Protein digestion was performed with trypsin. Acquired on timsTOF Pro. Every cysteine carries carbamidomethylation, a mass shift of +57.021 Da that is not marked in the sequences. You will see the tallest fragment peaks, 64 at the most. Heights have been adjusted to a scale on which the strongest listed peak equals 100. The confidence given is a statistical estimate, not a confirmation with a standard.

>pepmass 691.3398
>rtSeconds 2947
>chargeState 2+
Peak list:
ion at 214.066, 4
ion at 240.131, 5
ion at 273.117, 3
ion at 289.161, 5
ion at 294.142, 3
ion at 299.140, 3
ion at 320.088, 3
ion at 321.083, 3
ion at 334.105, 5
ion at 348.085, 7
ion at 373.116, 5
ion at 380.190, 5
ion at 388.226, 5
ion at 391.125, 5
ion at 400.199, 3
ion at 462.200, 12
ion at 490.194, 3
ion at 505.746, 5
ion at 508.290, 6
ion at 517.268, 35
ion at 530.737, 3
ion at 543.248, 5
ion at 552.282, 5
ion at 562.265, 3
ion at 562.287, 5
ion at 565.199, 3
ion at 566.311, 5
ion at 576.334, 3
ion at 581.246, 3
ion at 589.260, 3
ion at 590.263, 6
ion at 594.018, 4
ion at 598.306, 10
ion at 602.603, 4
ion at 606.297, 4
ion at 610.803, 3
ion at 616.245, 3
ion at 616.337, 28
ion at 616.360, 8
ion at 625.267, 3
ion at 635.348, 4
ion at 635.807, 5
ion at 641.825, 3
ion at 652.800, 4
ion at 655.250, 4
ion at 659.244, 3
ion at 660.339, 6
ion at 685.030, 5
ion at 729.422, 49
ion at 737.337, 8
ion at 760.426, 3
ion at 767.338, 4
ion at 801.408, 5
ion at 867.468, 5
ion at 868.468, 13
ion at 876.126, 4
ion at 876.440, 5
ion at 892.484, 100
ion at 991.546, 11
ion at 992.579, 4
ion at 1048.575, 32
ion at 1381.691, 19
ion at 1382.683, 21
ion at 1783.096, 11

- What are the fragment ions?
  892.484 is y7; 729.422 is y6; 517.268 is y4; 1048.575 is y9; 616.337 is y5; 462.200 is a5; 991.546 is y8; 598.306 is y10^2; 373.116 is b4-H2O; 289.161 is y2; 391.125 is b4; 801.408 is b8-CH4SO; 566.311 is y10-CH4SO^2; 334.105 is b3; 388.226 is y3; 589.260 is b6-CH4SO; 490.194 is b5; 320.088 is int. DM(+15.99)G

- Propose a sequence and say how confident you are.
  ADM(+15.99)GVYLVEVNR
Match probability: 99%
Runners-up: n/a

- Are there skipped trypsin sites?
  None were missed.

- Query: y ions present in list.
  y2, y3, y4, y5, y6, y7, y8, y9 and y10.